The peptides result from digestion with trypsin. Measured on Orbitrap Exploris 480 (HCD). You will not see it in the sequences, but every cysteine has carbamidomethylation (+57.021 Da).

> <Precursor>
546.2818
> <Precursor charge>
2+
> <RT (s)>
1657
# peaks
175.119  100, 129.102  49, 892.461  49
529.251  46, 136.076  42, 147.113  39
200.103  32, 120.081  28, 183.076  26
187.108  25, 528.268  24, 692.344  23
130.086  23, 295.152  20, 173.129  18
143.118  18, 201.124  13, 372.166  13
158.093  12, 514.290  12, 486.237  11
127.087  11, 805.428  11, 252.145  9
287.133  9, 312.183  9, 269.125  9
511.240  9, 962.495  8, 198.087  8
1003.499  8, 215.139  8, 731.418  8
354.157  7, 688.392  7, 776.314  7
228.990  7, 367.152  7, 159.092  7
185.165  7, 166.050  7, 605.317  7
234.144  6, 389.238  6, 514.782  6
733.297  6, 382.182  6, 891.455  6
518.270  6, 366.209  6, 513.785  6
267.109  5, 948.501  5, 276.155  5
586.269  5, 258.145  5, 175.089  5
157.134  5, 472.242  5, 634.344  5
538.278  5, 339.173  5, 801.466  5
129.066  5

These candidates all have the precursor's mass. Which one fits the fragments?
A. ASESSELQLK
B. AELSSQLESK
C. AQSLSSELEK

Answer: C
Matched b and y ions per candidate: 1 for A, 2 for B and 9 for C.

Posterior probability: 99%
Fragment annotation:
129.10: y1-H2O
130.09: y1-NH3
147.11: y1
183.08: b2-NH3
200.10: b2
258.15: y2-H2O
269.13: b3-H2O
276.16: y2
287.13: b3
389.24: y3
605.32: y5
692.34: y6
805.43: y7
892.46: y8
1003.50: y9-NH3